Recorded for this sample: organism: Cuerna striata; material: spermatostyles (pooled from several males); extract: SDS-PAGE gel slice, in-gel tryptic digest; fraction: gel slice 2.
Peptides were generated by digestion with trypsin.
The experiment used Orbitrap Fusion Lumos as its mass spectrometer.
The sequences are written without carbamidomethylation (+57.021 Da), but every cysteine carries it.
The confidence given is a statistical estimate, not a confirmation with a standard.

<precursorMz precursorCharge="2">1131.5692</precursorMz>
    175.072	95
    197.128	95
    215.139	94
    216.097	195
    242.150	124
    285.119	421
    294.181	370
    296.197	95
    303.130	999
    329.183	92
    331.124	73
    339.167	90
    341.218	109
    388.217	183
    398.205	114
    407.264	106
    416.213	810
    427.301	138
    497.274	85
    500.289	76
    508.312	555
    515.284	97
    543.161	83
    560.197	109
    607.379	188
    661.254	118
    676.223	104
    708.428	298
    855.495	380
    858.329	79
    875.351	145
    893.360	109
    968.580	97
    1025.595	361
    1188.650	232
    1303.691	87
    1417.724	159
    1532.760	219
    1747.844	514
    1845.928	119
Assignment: SSQLVSQDNDYGLFTVTLFK (99%)
Chemical formula: C102H156N24O34
Error: +1.0 ppm
Bonds covered: 15 of 19
Measured neutral mass: 2261.124 Da
What each peak is: b2 = 175.072 | int. TL-H2O = 197.128 | int. TL = 215.139 | int. SQ = 216.097 | int. QL = 242.150 | b3-H2O = 285.119 | y2 = 294.181 | b3 = 303.130 | int. SQL = 329.183 | int. SQD = 331.124 | int. QLV = 341.218 | a4 = 388.217 | b4-H2O = 398.205 | y3 = 407.264 | b4 = 416.213 | b5-H2O = 497.274 | y4 = 508.312 | b5 = 515.284 | y5 = 607.379 | y6 = 708.428 | y7 = 855.495 | y8 = 968.580 | y9 = 1025.595 | y11 = 1303.691 | y12 = 1417.724 | y13 = 1532.760 | y15 = 1747.844